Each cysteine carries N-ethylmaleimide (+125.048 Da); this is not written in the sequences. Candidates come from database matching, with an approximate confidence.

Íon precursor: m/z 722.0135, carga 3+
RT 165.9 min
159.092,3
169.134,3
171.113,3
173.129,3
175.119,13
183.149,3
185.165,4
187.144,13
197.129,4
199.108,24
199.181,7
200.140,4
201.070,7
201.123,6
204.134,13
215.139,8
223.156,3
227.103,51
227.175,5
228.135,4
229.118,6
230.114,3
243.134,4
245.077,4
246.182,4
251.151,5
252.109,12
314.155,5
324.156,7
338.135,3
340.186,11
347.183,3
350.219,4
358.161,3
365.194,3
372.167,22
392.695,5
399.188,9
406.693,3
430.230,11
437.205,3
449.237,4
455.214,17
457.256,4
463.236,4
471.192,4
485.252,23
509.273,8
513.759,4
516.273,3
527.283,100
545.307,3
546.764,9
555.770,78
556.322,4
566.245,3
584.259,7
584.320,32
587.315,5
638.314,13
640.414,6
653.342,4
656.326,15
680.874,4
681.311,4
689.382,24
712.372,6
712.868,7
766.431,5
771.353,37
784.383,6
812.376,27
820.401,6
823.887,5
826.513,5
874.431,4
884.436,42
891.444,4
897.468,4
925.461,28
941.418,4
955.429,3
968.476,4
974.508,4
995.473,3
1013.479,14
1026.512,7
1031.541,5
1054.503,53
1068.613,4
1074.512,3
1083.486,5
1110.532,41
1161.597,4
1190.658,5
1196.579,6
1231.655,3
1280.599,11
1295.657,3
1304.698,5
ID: AYHLVCLEPELDEPPEGK
Probability correct: 99%
Not ruled out: none found
Formula: C97H146N22O32S
Mass error: -0.3 ppm
Backbone bonds with an ion: 13 of 17
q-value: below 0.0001
Neutral mass: 2163.019 Da
Residues the ladder does not order: A1-H3, P15-E16, G17-K18
What each peak is: 527.283 (y5); 555.770 (y10²⁺); 1054.503 (b8); 227.103 (EP internal); 884.436 (y8); 1110.532 (y10); 771.353 (y7); 584.320 (b5); 925.461 (b7); 812.376 (b6); 199.108 (EP-CO internal); 485.252 (b4); 372.167 (b3); 455.214 (PELD internal); 656.326 (y6); 1013.479 (y9); 204.134 (y2); 638.314 (y6-H2O); 1280.599 (b10); 430.230 (y4); 340.186 (LEP internal); 546.764 (y10-H2O²⁺); 509.273 (y5-H2O); 215.139 (LE-CO internal); 584.259 (PELDE internal); 324.156 (EPP internal); 1026.512 (a8); 229.118 (LD internal); 784.383 (a6); 201.123 (LD-CO internal); 251.151 (HL internal); 245.077 (DE internal); 457.256 (a4); 897.468 (a7); 681.311 (PELDEP internal); 243.134 (LE internal); 463.236 (b7²⁺); 556.322 (a5); 350.219 (HLV internal); 471.192 (CLE internal); 406.693 (b6²⁺); 358.161 (ELD internal); 223.156 (HL-CO internal); 995.473 (y9-H2O)

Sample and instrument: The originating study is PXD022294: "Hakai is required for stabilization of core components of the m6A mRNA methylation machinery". The sample originates from Drosophila melanogaster. Conditions of this sample: strain: S2R+; material: cells; genotype: control knockdown (lacZ dsRNA). The protein sample was treated with trypsin for digestion. The fragmentation method was HCD, and the measurements were made on Q Exactive Plus.